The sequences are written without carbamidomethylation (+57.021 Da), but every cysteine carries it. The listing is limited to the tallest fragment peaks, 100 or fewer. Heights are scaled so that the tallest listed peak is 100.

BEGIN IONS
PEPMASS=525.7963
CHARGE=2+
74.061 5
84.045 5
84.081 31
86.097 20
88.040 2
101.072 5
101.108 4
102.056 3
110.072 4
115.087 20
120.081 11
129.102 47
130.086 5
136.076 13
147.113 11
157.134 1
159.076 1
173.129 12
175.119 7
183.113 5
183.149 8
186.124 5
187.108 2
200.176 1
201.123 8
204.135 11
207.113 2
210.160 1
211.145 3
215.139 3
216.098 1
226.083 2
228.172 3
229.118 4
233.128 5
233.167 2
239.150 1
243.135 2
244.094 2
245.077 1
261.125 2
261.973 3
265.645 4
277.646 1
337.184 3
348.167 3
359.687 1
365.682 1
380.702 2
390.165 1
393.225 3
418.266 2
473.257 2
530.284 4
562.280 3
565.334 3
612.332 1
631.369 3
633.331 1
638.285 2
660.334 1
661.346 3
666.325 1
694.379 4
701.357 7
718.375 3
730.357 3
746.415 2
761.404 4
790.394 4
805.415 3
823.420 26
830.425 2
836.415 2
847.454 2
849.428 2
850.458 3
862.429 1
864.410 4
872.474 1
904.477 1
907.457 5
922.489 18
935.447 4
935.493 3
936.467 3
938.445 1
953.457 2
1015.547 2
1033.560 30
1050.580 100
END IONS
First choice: KVEEFLTGK
How sure: 0.99
Modifications: none
Elemental formula: C48H79N11O15
Theoretical neutral mass: 1049.5757 Da
Precursor error: +2.2 ppm
Explained intensity: 59%
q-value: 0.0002
Neutral mass: 1049.578 Da
Residues whose order the peaks leave open: none
Assignments: 1050.580 p; 129.102 y1-H2O; 84.081 K-NH3 immonium; 823.420 y7; 86.097 L/I immonium; 922.489 y8; 120.081 F immonium; 204.135 y2; 147.113 y1; 201.123 y4-NH3^2+; 186.124 y2-H2O; 74.061 T immonium; 84.045 E-H2O immonium; 130.086 y1-NH3; 101.108 a1; 694.379 y6; 211.145 b2-NH3; 565.334 y5; 805.415 y7-H2O; 228.172 b2; 102.056 E immonium; 847.454 b7; 830.425 b7-NH3; 187.108 y2-NH3; 418.266 y4; 746.415 b6; 904.477 b8; 200.176 a2; 633.331 b5; 210.160 b2-H2O

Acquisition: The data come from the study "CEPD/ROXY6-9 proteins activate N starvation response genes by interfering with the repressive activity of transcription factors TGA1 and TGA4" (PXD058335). Biological source: Arabidopsis thaliana. Conditions of this sample: strain: Col-0; material: root; treatment: biotin 150 µM, 1 h; extract: streptavidin pull-down of biotinylated proteins. Proteolysis was carried out with trypsin. The data come from Q Exactive HF. Peaks come from MaxQuant's processed lists, in which most multiply charged fragments are given as 1+.